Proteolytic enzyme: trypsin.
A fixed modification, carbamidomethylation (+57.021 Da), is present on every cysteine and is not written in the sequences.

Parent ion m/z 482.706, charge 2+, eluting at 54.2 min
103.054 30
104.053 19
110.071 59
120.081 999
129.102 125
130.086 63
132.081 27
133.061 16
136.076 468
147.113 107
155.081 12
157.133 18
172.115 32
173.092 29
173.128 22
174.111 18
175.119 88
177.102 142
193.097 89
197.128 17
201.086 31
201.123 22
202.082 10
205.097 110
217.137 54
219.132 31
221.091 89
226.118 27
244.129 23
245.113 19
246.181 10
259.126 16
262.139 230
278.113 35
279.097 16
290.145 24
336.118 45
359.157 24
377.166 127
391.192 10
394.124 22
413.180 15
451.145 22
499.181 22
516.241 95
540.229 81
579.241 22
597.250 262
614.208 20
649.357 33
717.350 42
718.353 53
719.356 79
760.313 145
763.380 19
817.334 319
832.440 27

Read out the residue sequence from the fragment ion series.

The precursor sits at m/z 482.706 with charge 2+, so the neutral mass is 963.397 Da.

Stepping through the y ions from the C-terminus, beginning from water plus a proton (19.018):
y1 147.113: +128.095 = K
y2 262.139: +115.026 = D
y3 377.166: +115.027 = D
y4 540.229: +163.063 = Y
y5 597.250: +57.021 = G
y6 760.313: +163.063 = Y
y7 817.334: +57.021 = G
MH+ minus the last y ion: 147.07 = F

The match is FGYGYDDK (calculated mass 963.397 Da).

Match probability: 99%
Fragment ions: 120.081 [Imm-F], 136.076 [Imm-Y], 817.334 [y7], 597.250 [y5], 262.139 [y2], 760.313 [y6], 177.102 [a2], 377.166 [y3], 129.102 [y1-H2O], 205.097 [b2], 147.113 [y1], 221.091 [internal-GY], 193.097 [internal-GY-CO], 540.229 [y4], 130.086 [y1-NH3], 336.118 [internal-GYD], 278.113 [internal-GYG], 359.157 [y3-H2O], 244.129 [y2-H2O], 451.145 [internal-GYDD], 579.241 [y5-H2O], 499.181 [internal-YGYD], 394.124 [internal-YDD], 245.113 [y2-NH3], 279.097 [internal-YD]